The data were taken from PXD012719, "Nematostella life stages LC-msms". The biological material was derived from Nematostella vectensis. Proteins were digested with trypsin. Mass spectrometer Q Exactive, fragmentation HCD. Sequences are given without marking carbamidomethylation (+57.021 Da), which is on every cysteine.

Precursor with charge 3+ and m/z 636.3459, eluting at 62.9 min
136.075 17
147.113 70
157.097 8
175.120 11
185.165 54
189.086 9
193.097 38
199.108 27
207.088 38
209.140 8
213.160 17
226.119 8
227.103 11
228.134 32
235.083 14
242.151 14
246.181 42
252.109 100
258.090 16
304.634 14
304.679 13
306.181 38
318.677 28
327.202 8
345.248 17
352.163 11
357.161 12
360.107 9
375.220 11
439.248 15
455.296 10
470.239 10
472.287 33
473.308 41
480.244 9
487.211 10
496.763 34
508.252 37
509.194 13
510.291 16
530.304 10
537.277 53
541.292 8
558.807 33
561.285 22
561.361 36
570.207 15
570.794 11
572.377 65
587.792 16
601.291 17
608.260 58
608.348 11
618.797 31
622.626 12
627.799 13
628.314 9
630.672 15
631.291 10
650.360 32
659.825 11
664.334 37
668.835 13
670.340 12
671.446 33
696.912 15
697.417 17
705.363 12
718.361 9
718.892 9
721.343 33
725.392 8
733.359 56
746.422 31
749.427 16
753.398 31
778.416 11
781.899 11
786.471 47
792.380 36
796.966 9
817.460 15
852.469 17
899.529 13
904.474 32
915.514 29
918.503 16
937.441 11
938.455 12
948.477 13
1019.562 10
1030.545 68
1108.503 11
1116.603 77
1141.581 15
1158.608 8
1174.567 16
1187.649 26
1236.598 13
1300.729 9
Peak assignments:
- y1+, 147.11
- b2+, 157.10
- y2+, 246.18
- b6++, 318.68
- internal-VVQ, 327.20
- y3+, 345.25
- internal-DHV, 352.16
- internal-DED, 360.11
- b7++, 375.22
- b8++, 439.25
- y4-H2O+, 455.30
- y4+, 473.31
- b9++, 496.76
- b5+, 537.28
- b10++, 561.29
- y10-H2O++, 570.79
- y5+, 572.38
- b11++, 618.80
- p-NH3+++, 630.67
- b12-NH3++, 659.83
- y6+, 671.45
- b7+, 749.43
- b14++, 781.90
- y7+, 786.47
- y16++, 904.47
- y8+, 915.51
- y9+, 1030.55
- y10-NH3+, 1141.58
- y10+, 1158.61
- b11+, 1236.60
Peptide call: VGKDHVLQDEDVVQVVK (confidence 0.99)
Modifications: none
Molecular formula: C83H139N23O28
Calculated mass: 1906.0160 Da
Precursor mass error: -0.1 ppm
Backbone bonds with an ion: 14 of 16
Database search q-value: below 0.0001
Source protein: Developmentally-regulated GTP-binding protein 1 (NEMVEDRAFT_v1g208563, A7S8U7)
Location: 348-364
Organism: Nematostella vectensis
Neutral mass: 1906.016 Da